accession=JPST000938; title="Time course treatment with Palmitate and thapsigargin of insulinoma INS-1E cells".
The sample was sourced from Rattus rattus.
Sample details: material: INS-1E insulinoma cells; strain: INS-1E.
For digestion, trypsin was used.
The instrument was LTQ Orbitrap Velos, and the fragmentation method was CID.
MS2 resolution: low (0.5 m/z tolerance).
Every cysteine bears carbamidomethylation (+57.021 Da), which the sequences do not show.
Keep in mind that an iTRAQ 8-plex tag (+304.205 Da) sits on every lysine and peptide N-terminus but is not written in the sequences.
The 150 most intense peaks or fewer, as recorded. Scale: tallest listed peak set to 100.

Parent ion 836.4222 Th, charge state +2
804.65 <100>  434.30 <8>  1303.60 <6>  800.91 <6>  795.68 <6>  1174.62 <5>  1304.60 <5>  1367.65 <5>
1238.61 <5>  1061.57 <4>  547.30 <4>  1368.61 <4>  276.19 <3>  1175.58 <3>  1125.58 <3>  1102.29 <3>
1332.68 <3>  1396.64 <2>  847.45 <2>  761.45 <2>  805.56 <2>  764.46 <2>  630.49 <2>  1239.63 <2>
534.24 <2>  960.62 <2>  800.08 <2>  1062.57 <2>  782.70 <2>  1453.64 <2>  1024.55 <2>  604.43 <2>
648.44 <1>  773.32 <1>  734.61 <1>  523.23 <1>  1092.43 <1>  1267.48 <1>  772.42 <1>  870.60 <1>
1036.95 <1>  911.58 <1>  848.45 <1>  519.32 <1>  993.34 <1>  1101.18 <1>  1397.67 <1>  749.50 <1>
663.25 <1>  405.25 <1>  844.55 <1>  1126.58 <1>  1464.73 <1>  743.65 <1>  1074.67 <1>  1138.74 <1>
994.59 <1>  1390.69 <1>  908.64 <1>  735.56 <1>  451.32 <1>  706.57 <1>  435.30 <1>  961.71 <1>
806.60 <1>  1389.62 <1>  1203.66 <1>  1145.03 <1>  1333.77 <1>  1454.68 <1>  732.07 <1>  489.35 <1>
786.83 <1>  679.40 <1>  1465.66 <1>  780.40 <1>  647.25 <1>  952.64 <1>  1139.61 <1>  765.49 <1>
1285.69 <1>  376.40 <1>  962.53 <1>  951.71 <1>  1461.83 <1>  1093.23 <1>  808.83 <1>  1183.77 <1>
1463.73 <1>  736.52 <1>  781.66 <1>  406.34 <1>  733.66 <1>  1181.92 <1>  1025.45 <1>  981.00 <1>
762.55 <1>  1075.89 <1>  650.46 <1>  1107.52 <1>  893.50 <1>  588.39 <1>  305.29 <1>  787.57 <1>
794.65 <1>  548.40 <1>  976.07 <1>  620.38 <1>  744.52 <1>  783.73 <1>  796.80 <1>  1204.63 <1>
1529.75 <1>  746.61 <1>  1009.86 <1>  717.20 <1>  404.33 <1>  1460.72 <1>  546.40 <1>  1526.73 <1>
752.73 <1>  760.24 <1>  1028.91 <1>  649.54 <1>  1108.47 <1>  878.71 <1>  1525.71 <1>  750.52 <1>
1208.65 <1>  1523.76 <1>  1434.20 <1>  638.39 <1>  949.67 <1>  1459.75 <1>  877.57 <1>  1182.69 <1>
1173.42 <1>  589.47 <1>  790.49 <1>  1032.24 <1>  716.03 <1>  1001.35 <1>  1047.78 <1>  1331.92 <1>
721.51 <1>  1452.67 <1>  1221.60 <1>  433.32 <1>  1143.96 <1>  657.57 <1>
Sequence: ELTLM(ox)TEEETR, probability 90%
Chemical formula: C62[13C]7H118N17[15N]O27S
Monoisotopic mass: 1670.8340 Da
Error: -2.5 ppm
Intensity explained: 13%
Bond coverage: 6 of 10
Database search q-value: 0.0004
Precursor neutral mass: 1670.830 Da
Order not fixed by the main ion series: T3-L4, T6-E7, T10-R11
Annotated peaks:
276.19  y2
534.24  y4
764.46  y6
1125.58  y9
1238.61  y10
434.30  b1
547.30  b2
761.45  b4
1396.64  b9
630.49  b3-H2O
435.30  b1 13C
548.40  b2 13C
762.55  b4 13C
765.49  y6 13C
1126.58  y9 13C
1397.67  b9 13C